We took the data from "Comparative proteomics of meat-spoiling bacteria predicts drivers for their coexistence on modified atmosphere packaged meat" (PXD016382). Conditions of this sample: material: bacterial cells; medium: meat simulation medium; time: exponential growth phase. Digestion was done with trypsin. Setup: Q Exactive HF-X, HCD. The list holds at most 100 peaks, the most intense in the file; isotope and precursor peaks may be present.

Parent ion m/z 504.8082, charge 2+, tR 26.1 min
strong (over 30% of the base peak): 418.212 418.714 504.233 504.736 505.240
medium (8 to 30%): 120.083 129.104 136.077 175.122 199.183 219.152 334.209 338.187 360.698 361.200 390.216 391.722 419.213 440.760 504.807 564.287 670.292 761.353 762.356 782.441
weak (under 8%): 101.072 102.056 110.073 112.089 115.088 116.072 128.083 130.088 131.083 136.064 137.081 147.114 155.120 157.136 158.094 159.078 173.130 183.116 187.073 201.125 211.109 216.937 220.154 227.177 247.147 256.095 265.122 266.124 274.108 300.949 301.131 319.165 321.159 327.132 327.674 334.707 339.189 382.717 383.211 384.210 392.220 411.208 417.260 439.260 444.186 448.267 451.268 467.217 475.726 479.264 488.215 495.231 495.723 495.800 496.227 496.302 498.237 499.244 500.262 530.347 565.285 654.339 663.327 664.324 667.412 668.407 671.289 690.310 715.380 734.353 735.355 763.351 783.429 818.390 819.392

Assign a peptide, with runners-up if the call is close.
LLDHINRK, probability 0.99

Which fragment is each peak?
147.11: y1+, 417.26: y3+, 530.35: y4+, 667.41: y5+, 334.21: y5++, 782.44: y6+, 391.72: y6++, 448.27: y7++, 227.18: b2+, 479.26: b4+, 129.10: y1-H2O+, 130.09: y1-NH3+, 382.72: y6-H2O++, 383.21: y6-NH3++, 439.26: y7-H2O++, 199.18: a2+, 495.80: precursor-H2O++, 496.30: precursor-NH3++, 504.81: precursor++, 110.07: immonium H, 112.09: immonium R-NH3, 334.71: y5++ M+1, 392.22: y6++ M+1

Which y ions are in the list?
y1, y3, y4, y5, y6 and y7.